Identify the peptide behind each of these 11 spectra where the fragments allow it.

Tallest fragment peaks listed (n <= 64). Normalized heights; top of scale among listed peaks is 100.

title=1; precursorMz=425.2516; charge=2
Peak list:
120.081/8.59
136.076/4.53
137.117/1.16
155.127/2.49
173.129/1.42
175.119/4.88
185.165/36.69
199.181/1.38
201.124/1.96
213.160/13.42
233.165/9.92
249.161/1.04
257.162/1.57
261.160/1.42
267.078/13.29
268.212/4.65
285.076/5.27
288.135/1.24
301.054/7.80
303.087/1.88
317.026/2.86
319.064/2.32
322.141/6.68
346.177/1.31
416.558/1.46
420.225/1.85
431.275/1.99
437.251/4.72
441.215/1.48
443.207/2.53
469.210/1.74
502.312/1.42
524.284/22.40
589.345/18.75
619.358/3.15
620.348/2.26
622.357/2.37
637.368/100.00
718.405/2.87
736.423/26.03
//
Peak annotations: 155.127 = y1; 268.212 = y2; 431.275 = y3; 502.312 = y4; 589.345 = y5; 261.160 = b2; 137.117 = y1-H2O; 718.405 = y6-H2O; 233.165 = a2; 322.141 = internal SAY; 469.210 = internal FSAY; 120.081 = imm. F; 136.076 = imm. Y
Call: IFSAYIK[Label:13C(6)15N(2)] [high]
Calculated monoisotopic mass: 848.4887 Da; Share of listed intensity explained: 20%; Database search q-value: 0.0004

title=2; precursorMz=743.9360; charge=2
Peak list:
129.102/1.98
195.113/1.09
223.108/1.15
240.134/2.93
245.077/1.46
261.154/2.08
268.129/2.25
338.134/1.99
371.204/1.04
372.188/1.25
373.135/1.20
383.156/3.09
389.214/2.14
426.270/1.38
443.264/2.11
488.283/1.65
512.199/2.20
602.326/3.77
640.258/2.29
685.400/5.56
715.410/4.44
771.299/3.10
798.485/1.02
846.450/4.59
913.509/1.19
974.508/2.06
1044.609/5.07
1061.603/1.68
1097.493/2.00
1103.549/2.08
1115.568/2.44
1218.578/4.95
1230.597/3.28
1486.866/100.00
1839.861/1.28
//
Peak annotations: 426.270 = y4; 1044.609 = y10; 443.264 = b3; 1061.603 = b9; 1486.866 = precursor
Call: LYR[Label:13C(6)15N(4)]PPPVLDALGR[Label:13C(6)15N(4)] [low]

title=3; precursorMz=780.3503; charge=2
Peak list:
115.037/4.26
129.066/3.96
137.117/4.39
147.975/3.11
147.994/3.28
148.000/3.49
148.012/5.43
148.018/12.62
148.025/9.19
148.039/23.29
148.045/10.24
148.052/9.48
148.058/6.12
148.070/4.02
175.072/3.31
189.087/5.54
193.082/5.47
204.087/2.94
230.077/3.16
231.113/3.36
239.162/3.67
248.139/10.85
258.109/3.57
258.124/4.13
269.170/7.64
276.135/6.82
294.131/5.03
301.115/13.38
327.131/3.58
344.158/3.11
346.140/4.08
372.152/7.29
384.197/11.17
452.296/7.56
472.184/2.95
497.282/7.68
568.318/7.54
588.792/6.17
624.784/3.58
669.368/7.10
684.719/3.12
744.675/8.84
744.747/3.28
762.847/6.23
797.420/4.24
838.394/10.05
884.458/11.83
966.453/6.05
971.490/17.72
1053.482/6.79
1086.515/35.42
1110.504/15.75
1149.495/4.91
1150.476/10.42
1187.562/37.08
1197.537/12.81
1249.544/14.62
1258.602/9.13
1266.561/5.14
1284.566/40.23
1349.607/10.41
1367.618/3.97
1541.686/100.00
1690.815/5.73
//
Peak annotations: no assignments
Call: unidentified

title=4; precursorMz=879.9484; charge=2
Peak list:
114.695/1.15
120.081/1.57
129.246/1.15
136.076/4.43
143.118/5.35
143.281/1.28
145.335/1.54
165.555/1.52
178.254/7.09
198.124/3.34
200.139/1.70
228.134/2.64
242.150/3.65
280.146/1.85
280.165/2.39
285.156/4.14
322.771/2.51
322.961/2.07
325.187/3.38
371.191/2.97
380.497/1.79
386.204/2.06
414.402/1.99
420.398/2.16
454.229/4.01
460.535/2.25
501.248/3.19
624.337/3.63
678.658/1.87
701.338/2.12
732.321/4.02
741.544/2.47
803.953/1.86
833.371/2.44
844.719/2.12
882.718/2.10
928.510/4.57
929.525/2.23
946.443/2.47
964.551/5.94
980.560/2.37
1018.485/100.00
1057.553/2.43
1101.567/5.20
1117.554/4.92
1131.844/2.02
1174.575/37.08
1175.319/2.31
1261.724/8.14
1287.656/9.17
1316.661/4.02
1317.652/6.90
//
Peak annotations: 501.248 = y5; 1018.485 = y9; 1117.554 = y10; 1174.575 = y11; 1287.656 = y12; 242.150 = b3; 371.191 = b4; 454.229 = b5-H2O; 624.337 = b7-H2O; 228.134 = internal LGG; 120.081 = imm. F
Call: AAVETLGVPC[Carbamidomethyl]FLGGMAR[Label:13C(6)15N(4)] [high]
Calculated monoisotopic mass: 1757.8832 Da; Share of listed intensity explained: 58%; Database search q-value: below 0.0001

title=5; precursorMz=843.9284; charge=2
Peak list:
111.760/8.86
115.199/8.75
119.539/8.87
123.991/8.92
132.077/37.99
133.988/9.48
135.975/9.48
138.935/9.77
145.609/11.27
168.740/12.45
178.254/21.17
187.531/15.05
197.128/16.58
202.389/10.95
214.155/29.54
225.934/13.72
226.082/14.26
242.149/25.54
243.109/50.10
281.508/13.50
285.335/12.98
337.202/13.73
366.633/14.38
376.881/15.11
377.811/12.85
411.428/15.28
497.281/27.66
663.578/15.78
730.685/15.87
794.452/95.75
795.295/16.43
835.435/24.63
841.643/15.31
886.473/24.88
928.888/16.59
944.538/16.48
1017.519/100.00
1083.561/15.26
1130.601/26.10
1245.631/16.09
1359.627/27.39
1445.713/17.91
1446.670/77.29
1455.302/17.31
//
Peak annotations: 886.473 = y7; 1017.519 = y8; 1130.601 = y9; 1245.631 = y10; 1445.713 = y12; 242.149 = b2; 214.155 = a2
Call: QLEADIMDINEIFK[Label:13C(6)15N(2)] [moderate]

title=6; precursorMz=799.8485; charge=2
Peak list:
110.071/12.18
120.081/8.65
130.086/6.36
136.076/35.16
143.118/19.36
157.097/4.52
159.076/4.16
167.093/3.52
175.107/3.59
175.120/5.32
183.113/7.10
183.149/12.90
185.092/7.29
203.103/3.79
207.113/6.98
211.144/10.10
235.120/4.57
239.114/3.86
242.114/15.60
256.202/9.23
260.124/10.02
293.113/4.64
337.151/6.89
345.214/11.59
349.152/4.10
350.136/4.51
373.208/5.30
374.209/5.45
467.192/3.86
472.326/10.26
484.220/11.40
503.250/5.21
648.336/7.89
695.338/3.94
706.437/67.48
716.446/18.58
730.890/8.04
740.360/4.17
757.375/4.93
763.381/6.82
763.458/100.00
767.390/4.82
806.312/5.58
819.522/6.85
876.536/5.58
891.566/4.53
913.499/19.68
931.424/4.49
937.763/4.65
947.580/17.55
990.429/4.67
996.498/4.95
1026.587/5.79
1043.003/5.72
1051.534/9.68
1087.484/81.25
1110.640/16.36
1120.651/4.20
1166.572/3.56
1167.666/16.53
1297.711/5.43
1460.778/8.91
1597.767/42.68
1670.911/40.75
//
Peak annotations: 806.312 = y6; 990.429 = y8; 1087.484 = y9; 349.152 = b4; 207.113 = a2; 120.081 = imm. F; 136.076 = imm. Y
Call: FSGGYPALMDC[Carbamidomethyl]MNK[Label:13C(6)15N(2)] [low]

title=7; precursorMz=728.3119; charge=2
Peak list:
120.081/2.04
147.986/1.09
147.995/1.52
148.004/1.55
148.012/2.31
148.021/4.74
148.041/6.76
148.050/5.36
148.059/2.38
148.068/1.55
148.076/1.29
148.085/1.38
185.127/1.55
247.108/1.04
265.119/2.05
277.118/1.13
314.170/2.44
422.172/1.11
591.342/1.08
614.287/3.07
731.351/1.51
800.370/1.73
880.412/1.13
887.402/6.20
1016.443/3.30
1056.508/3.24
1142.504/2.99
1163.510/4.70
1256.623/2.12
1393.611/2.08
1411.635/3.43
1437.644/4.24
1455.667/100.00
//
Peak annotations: 614.287 = y6; 800.370 = y7; 887.402 = y8; 1016.443 = y9; 1163.510 = y10; 422.172 = b3-H2O; 265.119 = a2; 120.081 = imm. F
Call: EYFESWGESGEK[Label:13C(6)15N(2)] [high]
Calculated monoisotopic mass: 1454.6081 Da; Share of listed intensity explained: 13%; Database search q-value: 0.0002

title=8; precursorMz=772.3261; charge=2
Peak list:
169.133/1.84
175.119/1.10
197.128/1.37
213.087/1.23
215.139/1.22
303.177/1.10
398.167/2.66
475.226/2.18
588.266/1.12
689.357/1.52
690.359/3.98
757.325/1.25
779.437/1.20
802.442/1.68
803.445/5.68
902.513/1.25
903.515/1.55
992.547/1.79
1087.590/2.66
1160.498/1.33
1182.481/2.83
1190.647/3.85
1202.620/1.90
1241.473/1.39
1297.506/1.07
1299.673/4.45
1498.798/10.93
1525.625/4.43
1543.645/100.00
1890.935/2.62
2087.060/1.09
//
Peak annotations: 175.119 = y1; 303.177 = y3; 1182.481 = y9; 1297.506 = y10; 1241.473 = b9; 1543.645 = precursor
Call: VFDYSEYWEGAR, carrying a sodium ion in place of a proton (+21.982 Da) at an undetermined site [low]

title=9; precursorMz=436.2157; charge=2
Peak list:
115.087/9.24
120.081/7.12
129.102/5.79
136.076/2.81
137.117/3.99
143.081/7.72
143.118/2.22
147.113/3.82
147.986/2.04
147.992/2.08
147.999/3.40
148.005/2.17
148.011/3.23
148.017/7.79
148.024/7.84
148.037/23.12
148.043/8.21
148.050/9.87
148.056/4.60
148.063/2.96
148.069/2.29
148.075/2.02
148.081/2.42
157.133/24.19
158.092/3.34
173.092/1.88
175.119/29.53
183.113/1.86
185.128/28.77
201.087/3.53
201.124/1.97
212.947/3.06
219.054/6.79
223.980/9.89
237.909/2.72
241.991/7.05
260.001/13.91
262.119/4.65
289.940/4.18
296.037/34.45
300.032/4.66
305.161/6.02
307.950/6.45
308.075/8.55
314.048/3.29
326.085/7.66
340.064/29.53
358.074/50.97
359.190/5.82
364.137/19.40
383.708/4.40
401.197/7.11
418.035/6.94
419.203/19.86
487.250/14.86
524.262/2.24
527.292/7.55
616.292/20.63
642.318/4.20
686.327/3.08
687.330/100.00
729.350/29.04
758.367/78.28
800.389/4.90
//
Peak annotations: 527.292 = y5; 642.318 = y6; 729.350 = y7; 800.389 = y8; 143.081 = b2; 137.117 = y1-H2O; 115.087 = a2
Call: AASDDGSLK[Label:13C(6)15N(2)] [moderate]

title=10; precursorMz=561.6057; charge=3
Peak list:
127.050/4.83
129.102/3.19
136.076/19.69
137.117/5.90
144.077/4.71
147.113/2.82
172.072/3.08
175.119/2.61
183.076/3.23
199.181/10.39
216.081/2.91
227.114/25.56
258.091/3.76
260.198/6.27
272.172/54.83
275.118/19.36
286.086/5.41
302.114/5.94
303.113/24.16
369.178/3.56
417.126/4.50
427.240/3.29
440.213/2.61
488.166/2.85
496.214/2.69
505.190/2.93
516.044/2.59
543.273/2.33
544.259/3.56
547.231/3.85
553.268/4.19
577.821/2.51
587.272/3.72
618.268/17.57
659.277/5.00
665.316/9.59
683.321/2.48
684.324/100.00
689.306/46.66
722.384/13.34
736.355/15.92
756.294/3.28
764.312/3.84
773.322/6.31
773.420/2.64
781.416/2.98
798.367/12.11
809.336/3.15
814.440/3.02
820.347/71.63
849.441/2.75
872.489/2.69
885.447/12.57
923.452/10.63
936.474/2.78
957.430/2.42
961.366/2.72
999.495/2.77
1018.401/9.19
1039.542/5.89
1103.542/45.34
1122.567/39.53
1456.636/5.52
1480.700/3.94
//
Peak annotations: 427.240 = y4; 587.272 = y5; 684.324 = y6; 798.367 = y7; 1456.636 = y12; 722.384 = b6; 885.447 = b7; 999.495 = b8; 137.117 = y1-H2O; 199.181 = a2; 496.214 = internal K[Label:13C(6)15N(2)]DDE; 136.076 = imm. Y
Call: LIK[Label:13C(6)15N(2)]DDEYNPC[Carbamidomethyl]QGSK[Label:13C(6)15N(2)] [high]
Calculated monoisotopic mass: 1681.7952 Da; Share of listed intensity explained: 27%; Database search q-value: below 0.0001

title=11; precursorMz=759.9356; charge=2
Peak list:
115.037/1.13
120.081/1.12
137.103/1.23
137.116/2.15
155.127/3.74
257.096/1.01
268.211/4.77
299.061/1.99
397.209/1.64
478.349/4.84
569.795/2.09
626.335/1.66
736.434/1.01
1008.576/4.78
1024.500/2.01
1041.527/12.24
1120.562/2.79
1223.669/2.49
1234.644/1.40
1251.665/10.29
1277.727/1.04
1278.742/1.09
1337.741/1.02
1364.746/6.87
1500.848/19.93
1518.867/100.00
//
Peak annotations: 155.127 = y1; 268.211 = y2; 478.349 = y4; 736.434 = y6; 1277.727 = y10; 1041.527 = b8; 569.795 = b9^2+; 1251.665 = b10; 626.335 = b10^2+; 1364.746 = b11; 137.116 = y1-H2O; 1024.500 = b8-NH3; 1120.562 = b9-H2O; 1234.644 = b10-NH3; 1223.669 = a10; 1518.867 = precursor; 120.081 = imm. F; 1278.742 = y10 iso1
Call: QIFLR[Label:13C(6)15N(4)]DEEPLLK[Label:13C(6)15N(2)] [very high]
Calculated monoisotopic mass: 1517.8572 Da; Share of listed intensity explained: 83%; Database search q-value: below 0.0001

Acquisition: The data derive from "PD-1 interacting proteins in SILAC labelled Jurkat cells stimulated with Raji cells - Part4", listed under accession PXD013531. Species of origin: Homo sapiens. Digested with trypsin. Instrument: Orbitrap Fusion Lumos. Charge deconvolution was applied to those fragments whose charge was readable.